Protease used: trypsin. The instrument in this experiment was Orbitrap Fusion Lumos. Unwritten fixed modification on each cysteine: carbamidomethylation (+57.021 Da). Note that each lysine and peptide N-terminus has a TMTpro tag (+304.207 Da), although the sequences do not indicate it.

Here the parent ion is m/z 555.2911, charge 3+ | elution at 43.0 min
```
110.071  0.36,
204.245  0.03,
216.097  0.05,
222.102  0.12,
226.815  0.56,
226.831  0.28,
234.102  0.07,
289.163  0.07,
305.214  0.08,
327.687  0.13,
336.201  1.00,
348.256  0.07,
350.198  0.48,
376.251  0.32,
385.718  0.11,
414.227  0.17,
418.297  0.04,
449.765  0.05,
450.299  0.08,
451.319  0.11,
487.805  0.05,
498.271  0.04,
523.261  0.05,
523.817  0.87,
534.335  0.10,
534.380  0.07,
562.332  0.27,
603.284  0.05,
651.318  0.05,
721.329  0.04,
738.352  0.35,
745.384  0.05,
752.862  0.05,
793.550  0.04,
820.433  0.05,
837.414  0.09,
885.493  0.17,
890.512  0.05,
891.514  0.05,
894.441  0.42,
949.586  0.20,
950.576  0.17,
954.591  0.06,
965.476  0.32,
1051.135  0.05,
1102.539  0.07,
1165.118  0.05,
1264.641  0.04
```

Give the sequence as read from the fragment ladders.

Neutral precursor mass: 1662.851 Da, from m/z 555.2911 at charge 3+.

y-ion series, C-terminus onward, starting at 19.018 (water plus a proton):
y ion 523.261: +504.243 = a gap that this step does not resolve
y ion 651.318: +128.057 = Q
y ion 738.352: +87.034 = S
y ion 837.414: +99.062 = V
y ion 894.441: +57.027 = G
y ion 965.476: +71.035 = A
y ion 1102.539: +137.063 = H
End of the y ladder to MH+: 561.32 = tentatively A + W, or E + Q, after taking off the terminal +304.21, order unknown

b-ion series, N-terminus onward, starting at 1.007 (a proton):
b1 376.251: +375.244 = A with the terminal +304.21
b2 562.332: +186.081 = W

What the steps support is AWHAGVSQ{504.243}; they leave the rest open.

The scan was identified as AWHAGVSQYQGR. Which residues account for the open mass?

- YQGR: calculated 504.244, observed 504.243
Peptide mass: 1662.855 Da (calculated).

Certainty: near certain
Peaks accounted for:
Imm-H: 110.07
int SQ: 216.10
cleaved tag: 305.21
a1: 348.26
b3^2: 350.20
b1: 376.25
b4^2: 385.72
b5^2: 414.23
b7-H2O^2: 498.27
y4: 523.26
a2: 534.34
b2: 562.33
y5: 651.32
y6-NH3: 721.33
y6: 738.35
b11^2: 745.38
y7: 837.41
y8: 894.44
y9: 965.48
y10: 1102.54